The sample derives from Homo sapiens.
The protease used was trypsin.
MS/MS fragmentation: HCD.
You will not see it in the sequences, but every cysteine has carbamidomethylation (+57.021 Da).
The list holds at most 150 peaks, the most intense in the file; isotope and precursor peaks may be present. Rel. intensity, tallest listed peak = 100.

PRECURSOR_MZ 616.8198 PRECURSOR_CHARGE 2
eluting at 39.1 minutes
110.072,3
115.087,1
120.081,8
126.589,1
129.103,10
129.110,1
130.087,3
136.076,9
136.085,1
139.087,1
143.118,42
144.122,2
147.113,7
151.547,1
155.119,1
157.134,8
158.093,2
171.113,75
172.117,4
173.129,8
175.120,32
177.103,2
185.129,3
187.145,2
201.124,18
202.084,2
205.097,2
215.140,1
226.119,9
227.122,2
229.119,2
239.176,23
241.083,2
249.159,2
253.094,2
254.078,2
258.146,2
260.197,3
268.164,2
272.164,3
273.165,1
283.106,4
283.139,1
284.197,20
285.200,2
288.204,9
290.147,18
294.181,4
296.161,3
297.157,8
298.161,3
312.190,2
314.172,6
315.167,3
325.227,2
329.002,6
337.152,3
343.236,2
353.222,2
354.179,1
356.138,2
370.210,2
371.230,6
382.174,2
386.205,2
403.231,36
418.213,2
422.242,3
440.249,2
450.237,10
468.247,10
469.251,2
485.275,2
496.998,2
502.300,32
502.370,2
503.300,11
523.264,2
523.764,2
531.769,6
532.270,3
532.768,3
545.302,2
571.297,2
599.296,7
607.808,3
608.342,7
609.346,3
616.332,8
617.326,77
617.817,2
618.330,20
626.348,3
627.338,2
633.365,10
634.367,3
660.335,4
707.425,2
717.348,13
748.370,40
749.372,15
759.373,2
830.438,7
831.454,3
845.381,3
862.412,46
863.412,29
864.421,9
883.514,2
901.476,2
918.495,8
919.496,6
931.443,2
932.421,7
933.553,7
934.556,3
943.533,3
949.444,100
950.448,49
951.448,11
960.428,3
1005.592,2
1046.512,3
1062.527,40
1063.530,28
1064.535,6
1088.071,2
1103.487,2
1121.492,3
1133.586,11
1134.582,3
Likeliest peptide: VALSNMN[Deamidated]VIDR - 99%
Chemical formula: C51H89N15O18S | Calculated monoisotopic mass: 1231.6231 Da | Neutral mass: 1231.625 Da
Marked peaks: y1 175.120 | y2 290.147 | y3 403.231 | y4 502.300 | y6 748.370 | y7 862.412 | y8 949.444 | y9 1062.527 | y9++ 531.769 | b2 171.113 | b3 284.197 | b4 371.230 | b5 485.275 | y1-NH3 158.093 | y3-NH3 386.205 | y7-NH3 845.381 | y8-NH3 932.421 | b4-H2O 353.222 | b5-NH3 468.247 | a2 143.118 | a4 343.236 | internal AL-CO 157.134 | internal LS-CO 173.129 | internal AL 185.129 | internal LS 201.124 | internal SN 202.084 | internal ID 229.119 | internal ALS 272.164 | internal LSN-H2O 297.157 | internal LSN 315.167 | a2 M+1 144.122 | b2 M+1 172.117 | b3 M+1 285.200 | internal LSN-H2O M+1 298.161 | b5-NH3 M+1 469.251 | y4 M+1 503.300 | y9++ M+1 532.270 | y9++ M+2 532.768 | y6 M+1 749.372 | y7 M+1 863.412 | y7 M+2 864.421 | y8 M+1 950.448 | y8 M+2 951.448 | y9 M+1 1063.530 | y9 M+2 1064.535